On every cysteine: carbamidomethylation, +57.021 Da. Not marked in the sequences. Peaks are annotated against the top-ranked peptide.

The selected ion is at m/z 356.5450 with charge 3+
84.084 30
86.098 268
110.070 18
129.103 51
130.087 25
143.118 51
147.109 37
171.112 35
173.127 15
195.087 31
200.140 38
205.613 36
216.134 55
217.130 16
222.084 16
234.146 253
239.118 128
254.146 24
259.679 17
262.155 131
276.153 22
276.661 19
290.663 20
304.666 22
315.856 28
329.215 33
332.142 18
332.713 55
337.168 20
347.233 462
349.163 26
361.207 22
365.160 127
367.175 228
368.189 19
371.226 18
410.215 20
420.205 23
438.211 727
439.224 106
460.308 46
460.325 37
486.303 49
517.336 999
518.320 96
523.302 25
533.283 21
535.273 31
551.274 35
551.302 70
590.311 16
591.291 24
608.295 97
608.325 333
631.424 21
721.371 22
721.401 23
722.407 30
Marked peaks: 234.15: y2 +SK; 347.23: y3 +L; 460.31: y4 +I; 517.34: y5 +G; 239.12: b2 +TH; 367.18: b3 +Q; 438.21: b4 +A; 551.30: b5 +L; 276.15: b5++; 608.33: b6 +G; 304.67: b6++; 721.40: b7 +I; 361.21: b7++; 129.10: y1-H2O; 130.09: y1-NH3; 216.13: y2-H2O; 329.22: y3-H2O; 349.16: b3-H2O; 420.21: b4-H2O; 533.28: b5-H2O; 590.31: b6-H2O; 591.29: b6-NH3; 410.22: a4; 523.30: a5; 143.12: int. LG-CO; 171.11: int. LG; 86.10: imm L/I; 110.07: imm H
ID: THQALGILSK
Confidence: 99%
Calculated monoisotopic mass: 1066.6135 Da; Precursor mass error: -0.3 ppm; Matched intensity: 76%; Protein match: Lamina-associated polypeptide 2, isoform alpha (TMPO, P42166); Position in protein: 611-620; Taxon: Homo sapiens

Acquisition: Sample from Homo sapiens. Conditions of this sample: strain: 414C2 induced pluripotent stem cell line; material: cells. The proteins underwent trypsin digestion. For these measurements the instrument was TripleTOF 5600.